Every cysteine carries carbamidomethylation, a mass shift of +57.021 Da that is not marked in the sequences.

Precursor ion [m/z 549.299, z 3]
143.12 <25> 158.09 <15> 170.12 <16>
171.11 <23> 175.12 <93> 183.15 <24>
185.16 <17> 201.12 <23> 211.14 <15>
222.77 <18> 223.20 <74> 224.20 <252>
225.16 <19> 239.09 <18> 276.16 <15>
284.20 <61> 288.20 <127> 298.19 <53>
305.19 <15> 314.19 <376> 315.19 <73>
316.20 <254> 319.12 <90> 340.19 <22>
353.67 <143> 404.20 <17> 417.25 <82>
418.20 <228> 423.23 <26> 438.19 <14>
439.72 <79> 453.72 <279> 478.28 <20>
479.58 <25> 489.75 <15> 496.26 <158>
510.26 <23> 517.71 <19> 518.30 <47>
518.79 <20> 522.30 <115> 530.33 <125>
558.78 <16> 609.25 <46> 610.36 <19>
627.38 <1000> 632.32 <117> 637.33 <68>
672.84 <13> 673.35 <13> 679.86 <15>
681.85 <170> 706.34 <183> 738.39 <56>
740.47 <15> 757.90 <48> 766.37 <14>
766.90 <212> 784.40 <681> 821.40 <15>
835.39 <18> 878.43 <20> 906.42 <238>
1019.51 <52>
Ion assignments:
a2	143.12
y1-NH3	158.09
b2	171.11
y1	175.12
int. IP-CO	183.15
int. IP	211.14
b3	284.20
y2	288.20
y5-H2O^2+	305.19
y5^2+	314.19
int. PLE	340.19
y3	417.25
y4	530.33
y5-NH3	610.36
y5	627.38
y11^2+	632.32
y12-H2O^2+	672.84
y12-NH3^2+	673.35
y12^2+	681.85
b7	706.34
y13^2+	738.39
y6	740.47
y14-H2O^2+	757.90
y14^2+	766.90
b8	835.39
a9	878.43
b9	906.42
b10	1019.51
Call: LGIVAVDEAIPLELR and a calcium ion in place of two protons (+37.947 Da), position not fixed by the fragments 0.90
Protein: Phycobilisome 32.1 kDa linker polypeptide, phycocyanin-associated, rod 2 (cpcC2, P73204)
Protein's organism: Synechocystis sp.

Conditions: The sample was obtained from Synechocystis sp. PCC 6803 substr. GT-S. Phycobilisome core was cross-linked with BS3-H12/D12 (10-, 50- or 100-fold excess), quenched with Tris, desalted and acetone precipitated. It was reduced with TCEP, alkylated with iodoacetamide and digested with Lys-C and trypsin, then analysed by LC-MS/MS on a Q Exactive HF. The sample: treatment: BS3 chemical cross-linking. Protease: trypsin. MS/MS acquired on Q Exactive HF.